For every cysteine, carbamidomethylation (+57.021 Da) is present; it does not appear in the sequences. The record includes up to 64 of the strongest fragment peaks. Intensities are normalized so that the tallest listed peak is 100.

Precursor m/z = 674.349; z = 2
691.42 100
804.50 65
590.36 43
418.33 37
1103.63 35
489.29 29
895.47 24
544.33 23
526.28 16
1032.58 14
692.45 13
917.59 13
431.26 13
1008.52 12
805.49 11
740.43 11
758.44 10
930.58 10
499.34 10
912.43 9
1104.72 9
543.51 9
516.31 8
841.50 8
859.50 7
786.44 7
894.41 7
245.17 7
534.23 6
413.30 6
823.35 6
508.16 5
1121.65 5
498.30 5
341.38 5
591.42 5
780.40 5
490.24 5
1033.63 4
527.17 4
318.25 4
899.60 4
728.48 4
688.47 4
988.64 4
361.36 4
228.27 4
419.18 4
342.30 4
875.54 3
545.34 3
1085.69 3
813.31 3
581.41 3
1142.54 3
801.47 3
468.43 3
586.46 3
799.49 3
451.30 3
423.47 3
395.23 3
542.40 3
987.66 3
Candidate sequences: {"LMADLITTAGADR": "low, 50%", "LMADLLTTAGADR": "low, 50%"}
Neutral mass: 1346.683 Da
Assigned peaks, taking the likeliest candidate:
y7 691.42
y8 804.50
y6 590.36
y4 418.33
y11 1103.63
y5 489.29
b5 544.33
b5-H2O 526.28
y10 1032.58
y7 isotope 692.45
y9 917.59
b4 431.26
y8 isotope 805.49
b7-H2O 740.43
b7 758.44
b9 930.58
y11 isotope 1104.72
y11-H2O++ 543.51
a5 516.31
b8-H2O 841.50
b8 859.50
y8-H2O 786.44
b2 245.17
b4-H2O 413.30
y6 isotope 591.42
y5 isotope 490.24
y10 isotope 1033.63
b5-H2O isotope 527.17
y9-H2O 899.60
y3 361.36
y4 isotope 419.18
b5 isotope 545.34
y11-H2O 1085.69
b10 987.66

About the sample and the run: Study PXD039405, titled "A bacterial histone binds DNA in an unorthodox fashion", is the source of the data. The sample: organism: Bdellovibrio bacteriovorus; material: cells; extract: sucrose gradient top fraction (soluble cytosolic proteins); method: LTQ Orbitrap Velos, CID, 120 min stepped gradient. The sample was digested using trypsin. The peptide ions were fragmented by CID. Fragment masses are of low resolution, good to about 0.5 m/z.